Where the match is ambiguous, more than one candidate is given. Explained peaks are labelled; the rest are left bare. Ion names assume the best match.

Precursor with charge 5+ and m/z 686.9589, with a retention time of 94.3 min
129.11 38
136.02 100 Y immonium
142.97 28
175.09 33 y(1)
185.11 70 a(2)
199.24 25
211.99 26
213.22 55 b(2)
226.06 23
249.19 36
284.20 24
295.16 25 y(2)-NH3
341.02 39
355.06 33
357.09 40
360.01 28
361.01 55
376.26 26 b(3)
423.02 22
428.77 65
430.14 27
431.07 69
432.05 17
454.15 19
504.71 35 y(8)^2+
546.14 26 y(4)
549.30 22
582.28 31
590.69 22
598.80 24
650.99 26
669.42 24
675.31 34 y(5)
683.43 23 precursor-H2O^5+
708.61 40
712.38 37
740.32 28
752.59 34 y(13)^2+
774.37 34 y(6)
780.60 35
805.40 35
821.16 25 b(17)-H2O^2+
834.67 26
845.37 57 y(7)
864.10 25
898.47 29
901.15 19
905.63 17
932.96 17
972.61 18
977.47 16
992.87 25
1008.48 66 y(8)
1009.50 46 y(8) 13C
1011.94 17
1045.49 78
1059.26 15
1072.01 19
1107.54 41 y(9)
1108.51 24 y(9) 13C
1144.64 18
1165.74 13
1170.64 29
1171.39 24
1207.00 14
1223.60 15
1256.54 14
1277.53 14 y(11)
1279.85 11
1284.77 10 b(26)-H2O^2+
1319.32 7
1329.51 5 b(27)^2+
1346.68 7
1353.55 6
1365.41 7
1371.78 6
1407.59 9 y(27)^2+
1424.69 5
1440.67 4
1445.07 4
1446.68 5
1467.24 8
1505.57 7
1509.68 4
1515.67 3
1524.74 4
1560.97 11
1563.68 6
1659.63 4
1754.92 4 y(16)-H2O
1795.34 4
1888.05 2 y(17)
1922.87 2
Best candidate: VLYLGAASGTTVSHVSDIVGPEGLVYAVEFSHR
Chance of being right: 99%
Runners-up: none in contention
Monoisotopic mass: 3429.7569 Da; Mass error: +0.4 ppm; Share of listed intensity explained: 35%; Measured neutral mass: 3429.758 Da; Order not fixed by the main ion series: V1-L2, L4-A6, A7-S16, D17-G20, P21-E22, G23-L24, F30-H32

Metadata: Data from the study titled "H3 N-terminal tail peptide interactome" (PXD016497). Organism: Xenopus laevis. The sample: material: egg extract; extract: biotinylated H3.3 N-terminal tail peptide pull-down, streptavidin beads. The digest was prepared with trypsin. Data were collected with HCD fragmentation on Orbitrap Fusion. MS2 resolution: low (0.5 m/z tolerance).